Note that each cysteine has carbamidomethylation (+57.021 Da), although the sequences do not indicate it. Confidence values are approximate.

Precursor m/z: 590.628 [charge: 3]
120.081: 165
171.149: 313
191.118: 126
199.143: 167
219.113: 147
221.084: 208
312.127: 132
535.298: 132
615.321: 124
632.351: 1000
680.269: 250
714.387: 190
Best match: VVPYSAGM(+15.99)GLM(+15.99)PGGVFR
Certainty: possible, 60%
Peak labels: y5 = 535.298 | y6 = 632.351 | b2 = 199.143 | y6-NH3 = 615.321 | a2 = 171.149 | Imm-F = 120.081

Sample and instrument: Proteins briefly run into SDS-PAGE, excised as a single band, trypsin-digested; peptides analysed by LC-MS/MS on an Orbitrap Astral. Digestion was done with trypsin. For these measurements the instrument was Orbitrap Astral.